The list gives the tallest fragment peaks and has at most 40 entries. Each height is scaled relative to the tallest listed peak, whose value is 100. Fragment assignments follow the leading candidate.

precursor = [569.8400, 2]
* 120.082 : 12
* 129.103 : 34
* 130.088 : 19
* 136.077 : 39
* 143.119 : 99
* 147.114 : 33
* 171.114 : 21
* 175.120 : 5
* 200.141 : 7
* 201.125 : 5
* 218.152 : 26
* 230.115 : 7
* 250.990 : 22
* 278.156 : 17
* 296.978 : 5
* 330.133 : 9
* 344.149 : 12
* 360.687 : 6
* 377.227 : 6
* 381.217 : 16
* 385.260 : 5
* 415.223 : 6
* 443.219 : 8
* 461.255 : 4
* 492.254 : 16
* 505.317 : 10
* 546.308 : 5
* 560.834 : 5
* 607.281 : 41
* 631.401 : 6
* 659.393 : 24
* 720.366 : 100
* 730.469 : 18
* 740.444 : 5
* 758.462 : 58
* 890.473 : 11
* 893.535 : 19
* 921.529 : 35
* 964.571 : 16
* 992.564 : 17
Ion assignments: 120.082 [imm F] | 129.103 [y1-H2O] | 130.088 [y1-NH3] | 136.077 [imm Y] | 147.114 [y1] | 200.141 [y2-H2O] | 201.125 [y2-NH3] | 218.152 [y2] | 381.217 [y3] | 505.317 [y8++] | 546.308 [b4] | 560.834 [prec-H2O++] | 631.401 [a5] | 659.393 [b5] | 730.469 [a6] | 740.444 [y6] | 758.462 [b6] | 893.535 [a7] | 921.529 [b7] | 964.571 [a8] | 992.564 [b8]
Rank 1: ERLFLVYAK
Confidence in the match: firm, 99%
Modified residues: none | Formula: C55H87N13O13 | Monoisotopic mass: 1137.6546 Da | Precursor error: +9.5 ppm | Matched intensity: 50% | Bond coverage: 7 of 8 | Species: Homo sapiens | Neutral mass: 1137.665 Da

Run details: Species: Homo sapiens. Digestion protease: trypsin. Frag. method: HCD.